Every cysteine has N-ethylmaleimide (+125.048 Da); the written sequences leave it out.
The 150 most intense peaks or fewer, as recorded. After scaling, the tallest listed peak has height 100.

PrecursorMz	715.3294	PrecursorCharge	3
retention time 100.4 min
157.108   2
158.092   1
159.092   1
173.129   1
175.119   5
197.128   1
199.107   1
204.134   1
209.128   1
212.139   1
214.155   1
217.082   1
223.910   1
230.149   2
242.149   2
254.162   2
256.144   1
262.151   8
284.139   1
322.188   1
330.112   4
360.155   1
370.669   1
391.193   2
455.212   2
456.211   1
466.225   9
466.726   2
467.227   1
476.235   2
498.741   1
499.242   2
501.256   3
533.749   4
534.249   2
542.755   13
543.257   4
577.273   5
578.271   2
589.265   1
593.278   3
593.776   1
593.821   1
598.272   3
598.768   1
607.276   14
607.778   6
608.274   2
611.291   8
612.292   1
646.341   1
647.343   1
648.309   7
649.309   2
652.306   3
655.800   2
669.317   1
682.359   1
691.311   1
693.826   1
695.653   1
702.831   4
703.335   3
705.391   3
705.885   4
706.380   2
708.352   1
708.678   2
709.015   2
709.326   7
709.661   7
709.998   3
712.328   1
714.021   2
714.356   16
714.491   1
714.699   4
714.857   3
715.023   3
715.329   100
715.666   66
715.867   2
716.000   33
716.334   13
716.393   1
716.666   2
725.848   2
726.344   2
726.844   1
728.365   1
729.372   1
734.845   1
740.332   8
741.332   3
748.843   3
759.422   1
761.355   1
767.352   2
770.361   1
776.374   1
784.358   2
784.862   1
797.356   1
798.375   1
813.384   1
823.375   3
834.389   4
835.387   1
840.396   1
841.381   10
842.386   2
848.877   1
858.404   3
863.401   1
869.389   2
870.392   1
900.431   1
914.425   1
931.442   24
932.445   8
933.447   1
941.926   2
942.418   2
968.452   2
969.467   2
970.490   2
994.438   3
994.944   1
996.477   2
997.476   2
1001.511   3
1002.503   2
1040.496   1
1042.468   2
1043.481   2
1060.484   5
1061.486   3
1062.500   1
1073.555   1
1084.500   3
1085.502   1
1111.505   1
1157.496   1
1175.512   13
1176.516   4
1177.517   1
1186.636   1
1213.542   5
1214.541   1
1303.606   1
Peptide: RPGAGGDETKDEPWAWESR 0.99
Chemical formula: C92H134N28O32
Monoisotopic mass: 2142.9719 Da
Precursor mass error: -2.6 ppm
Explained intensity: 79%
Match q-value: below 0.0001
Protein match: Staphylococcal nuclease domain-containing protein 1 (Tudor-SN, Q9W0S7)
Protein's organism: Drosophila melanogaster
Measured neutral mass: 2142.966 Da
Peak assignments: 175.119 y1, 262.151 y2, 391.193 y3, 577.273 y4, 648.309 y5, 834.389 y6, 931.442 y7, 466.225 y7++, 1060.484 y8, 1175.512 y9, 1303.606 y10, 652.306 y10++, 702.831 y11++, 767.352 y12++, 994.438 y18++, 254.162 b2, 611.291 b7, 740.332 b8, 370.669 b8++, 841.381 b9, 969.467 b10, 1084.500 b11, 542.755 b11++, 1213.542 b12, 607.276 b12++, 655.800 b13++, 748.843 b14++, 784.358 b15++, 941.926 b17++, 157.108 y1-H2O, 158.092 y1-NH3, 1042.468 y8-H2O, 1157.496 y9-H2O, 693.826 y11-H2O++, 593.278 b7-H2O, 823.375 b9-H2O, 476.235 b10-H2O++, 533.749 b11-H2O++, 598.272 b12-H2O++, 813.384 a9, 709.326 prec-H2O+++, 715.329 prec+++, 212.139 int(TK-H2O), 217.082 int(ES), 230.149 int(TK), 256.144 int(PW-CO), 284.139 int(PW), 159.092 immonium W, 466.726 y7++ 13C, 467.227 y7++ 13C2, 534.249 b11-H2O++ 13C, 543.257 b11++ 13C, 578.271 y4 13C, 598.768 b12-H2O++ 13C, 607.778 b12++ 13C, 608.274 b12++ 13C2, 612.292 b7 13C, 649.309 y5 13C, 703.335 y11++ 13C, 709.661 prec-H2O+++ 13C, 709.998 prec-H2O+++ 13C2, 715.666 prec+++ 13C, 716.000 prec+++ 13C2, 716.334 prec+++ 13C3, 741.332 b8 13C, 784.862 b15++ 13C, 835.387 y6 13C, 842.386 b9 13C, 932.445 y7 13C, 933.447 y7 13C2, 994.944 y18++ 13C, 1061.486 y8 13C, 1085.502 b11 13C, 1176.516 y9 13C, 1177.517 y9 13C2, 1214.541 b12 13C

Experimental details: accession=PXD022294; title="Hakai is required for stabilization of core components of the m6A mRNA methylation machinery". The sample under study is from Drosophila melanogaster. Sample details: strain: S2R+; material: cells; genotype: control knockdown (lacZ dsRNA). Protein cleavage by trypsin. The spectra come from Q Exactive Plus, and fragmentation was by HCD.